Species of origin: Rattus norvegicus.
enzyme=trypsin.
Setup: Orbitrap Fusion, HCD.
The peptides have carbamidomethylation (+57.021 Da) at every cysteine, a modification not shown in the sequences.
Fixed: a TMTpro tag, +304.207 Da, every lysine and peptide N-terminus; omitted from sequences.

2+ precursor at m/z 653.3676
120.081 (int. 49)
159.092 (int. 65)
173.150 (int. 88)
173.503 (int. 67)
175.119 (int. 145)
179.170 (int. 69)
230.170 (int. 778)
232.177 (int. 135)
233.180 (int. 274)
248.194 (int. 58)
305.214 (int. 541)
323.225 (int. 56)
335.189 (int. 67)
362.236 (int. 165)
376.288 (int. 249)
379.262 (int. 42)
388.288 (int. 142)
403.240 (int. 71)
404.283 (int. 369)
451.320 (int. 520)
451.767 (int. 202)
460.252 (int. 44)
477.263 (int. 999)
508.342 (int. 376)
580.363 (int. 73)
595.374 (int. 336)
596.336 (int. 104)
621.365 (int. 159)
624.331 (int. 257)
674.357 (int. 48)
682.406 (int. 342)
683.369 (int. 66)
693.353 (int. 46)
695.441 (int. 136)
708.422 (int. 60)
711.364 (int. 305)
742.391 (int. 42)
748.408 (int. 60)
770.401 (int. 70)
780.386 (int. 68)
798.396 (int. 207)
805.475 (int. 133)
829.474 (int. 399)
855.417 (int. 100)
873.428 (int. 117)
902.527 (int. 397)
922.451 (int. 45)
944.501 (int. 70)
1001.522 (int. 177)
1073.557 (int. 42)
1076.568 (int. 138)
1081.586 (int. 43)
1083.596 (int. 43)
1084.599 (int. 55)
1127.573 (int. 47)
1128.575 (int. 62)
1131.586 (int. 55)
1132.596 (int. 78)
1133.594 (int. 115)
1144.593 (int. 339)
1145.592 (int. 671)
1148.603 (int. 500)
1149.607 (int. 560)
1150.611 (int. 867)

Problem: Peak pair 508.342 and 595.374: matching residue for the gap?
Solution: Gap: 87.032 | Match: serine (S) | Residue mass: 87.032

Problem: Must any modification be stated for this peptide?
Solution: None.

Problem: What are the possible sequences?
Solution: GDFSSGK
Confidence: almost certain, 99%
Other possibilities: none in contention

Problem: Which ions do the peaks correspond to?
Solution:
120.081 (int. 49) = F immonium
159.092 (int. 65) = unknown
173.150 (int. 88) = unknown
173.503 (int. 67) = unknown
175.119 (int. 145) = unknown
179.170 (int. 69) = unknown
230.170 (int. 778) = unknown
232.177 (int. 135) = unknown
233.180 (int. 274) = unknown
248.194 (int. 58) = unknown
305.214 (int. 541) = cleaved tag
323.225 (int. 56) = unknown
335.189 (int. 67) = unknown
362.236 (int. 165) = b1
376.288 (int. 249) = unknown
379.262 (int. 42) = unknown
388.288 (int. 142) = unknown
403.240 (int. 71) = unknown
404.283 (int. 369) = unknown
451.320 (int. 520) = y1
451.767 (int. 202) = unknown
460.252 (int. 44) = unknown
477.263 (int. 999) = b2
508.342 (int. 376) = y2
580.363 (int. 73) = unknown
595.374 (int. 336) = y3
596.336 (int. 104) = a3
621.365 (int. 159) = unknown
624.331 (int. 257) = b3
674.357 (int. 48) = unknown
682.406 (int. 342) = y4
683.369 (int. 66) = a4
693.353 (int. 46) = b4-H2O
695.441 (int. 136) = unknown
708.422 (int. 60) = unknown
711.364 (int. 305) = b4
742.391 (int. 42) = unknown
748.408 (int. 60) = unknown
770.401 (int. 70) = a5
780.386 (int. 68) = b5-H2O
798.396 (int. 207) = b5
805.475 (int. 133) = unknown
829.474 (int. 399) = y5
855.417 (int. 100) = b6
873.428 (int. 117) = unknown
902.527 (int. 397) = unknown
922.451 (int. 45) = unknown
944.501 (int. 70) = y6
1001.522 (int. 177) = unknown
1073.557 (int. 42) = unknown
1076.568 (int. 138) = unknown
1081.586 (int. 43) = unknown
1083.596 (int. 43) = unknown
1084.599 (int. 55) = unknown
1127.573 (int. 47) = unknown
1128.575 (int. 62) = unknown
1131.586 (int. 55) = unknown
1132.596 (int. 78) = unknown
1133.594 (int. 115) = unknown
1144.593 (int. 339) = unknown
1145.592 (int. 671) = unknown
1148.603 (int. 500) = unknown
1149.607 (int. 560) = unknown
1150.611 (int. 867) = unknown